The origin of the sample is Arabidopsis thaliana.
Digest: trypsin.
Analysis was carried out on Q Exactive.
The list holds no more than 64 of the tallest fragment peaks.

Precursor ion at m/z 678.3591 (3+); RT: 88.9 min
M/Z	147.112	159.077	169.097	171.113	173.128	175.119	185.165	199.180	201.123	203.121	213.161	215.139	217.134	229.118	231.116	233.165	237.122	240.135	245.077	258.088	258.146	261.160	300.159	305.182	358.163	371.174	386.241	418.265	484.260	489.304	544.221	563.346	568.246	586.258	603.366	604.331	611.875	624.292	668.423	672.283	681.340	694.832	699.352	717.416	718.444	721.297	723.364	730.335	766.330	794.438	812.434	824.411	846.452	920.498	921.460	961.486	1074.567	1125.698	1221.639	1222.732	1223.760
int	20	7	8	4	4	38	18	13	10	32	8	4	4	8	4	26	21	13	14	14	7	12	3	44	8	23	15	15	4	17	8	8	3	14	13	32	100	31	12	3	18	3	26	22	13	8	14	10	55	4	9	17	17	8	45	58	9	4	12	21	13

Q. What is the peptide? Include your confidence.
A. EKAPC(cam)IIFIDEIDAIGTK
Confidence: 99%
Other candidates: none close

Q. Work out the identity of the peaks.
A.
147.112	y1
305.182	y3
418.265	y4
489.304	y5
604.331	y6
717.416	y7
846.452	y8
961.486	y9
1074.567	y10
1221.639	y11
258.146	b2
586.258	b5
699.352	b6
812.434	b7
201.123	y4-NH3^2
240.135	b2-H2O
681.340	b6-H2O
358.163	int IDE
371.174	int PC(cam)I
484.260	int PC(cam)II